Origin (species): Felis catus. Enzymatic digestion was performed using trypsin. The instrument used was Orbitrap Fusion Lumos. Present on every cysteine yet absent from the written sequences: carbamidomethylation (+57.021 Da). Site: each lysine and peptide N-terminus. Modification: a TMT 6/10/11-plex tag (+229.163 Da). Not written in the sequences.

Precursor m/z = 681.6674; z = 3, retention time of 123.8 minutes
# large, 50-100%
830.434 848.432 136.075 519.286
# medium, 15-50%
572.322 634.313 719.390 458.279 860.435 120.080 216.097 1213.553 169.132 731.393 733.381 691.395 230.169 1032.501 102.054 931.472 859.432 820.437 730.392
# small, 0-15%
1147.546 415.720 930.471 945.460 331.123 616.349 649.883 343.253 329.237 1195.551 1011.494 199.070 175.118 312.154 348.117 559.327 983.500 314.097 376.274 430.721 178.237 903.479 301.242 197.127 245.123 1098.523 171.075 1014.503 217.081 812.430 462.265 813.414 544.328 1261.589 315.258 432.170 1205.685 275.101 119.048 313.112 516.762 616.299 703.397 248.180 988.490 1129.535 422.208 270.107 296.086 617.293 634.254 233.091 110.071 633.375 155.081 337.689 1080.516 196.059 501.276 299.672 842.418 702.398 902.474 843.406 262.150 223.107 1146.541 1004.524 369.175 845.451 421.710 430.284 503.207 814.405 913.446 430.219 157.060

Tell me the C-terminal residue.
R, that is, arginine.

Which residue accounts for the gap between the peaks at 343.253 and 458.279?
Observed 115.026, residue mass 115.027, matched to aspartate (D).

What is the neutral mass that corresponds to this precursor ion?
Evaluating 3 × (m/z − 1.00728) gives 2041.980 Da.

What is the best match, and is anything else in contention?
IDNFEYSDPVDGSISR
Confidence: very strong, 99%
Competing matches: none

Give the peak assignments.
102.054 = imm E, 120.080 = imm F, 136.075 = imm Y, 169.132 = int. PV-CO, 175.118 = y1, 197.127 = int. PV, 230.169 = tag ion, 245.123 = y2-NH3, 262.150 = y2, 312.154 = int. DPV, 315.258 = a1, 343.253 = b1, 369.175 = int. PVDG, 415.720 = y8^2+, 430.284 = a2, 458.279 = b2, 462.265 = y4, 501.276 = y5-H2O, 519.286 = y5, 544.328 = a3, 572.322 = b3, 616.299 = y6-H2O, 617.293 = y6-NH3, 634.313 = y6, 691.395 = a4, 719.390 = b4, 733.381 = y7, 812.430 = y8-H2O, 813.414 = y8-NH3, 820.437 = a5, 830.434 = y8, 848.432 = b5, 945.460 = y9, 983.500 = a6, 1011.494 = b6, 1080.516 = b7-H2O, 1098.523 = b7, 1195.551 = y11, 1213.553 = b8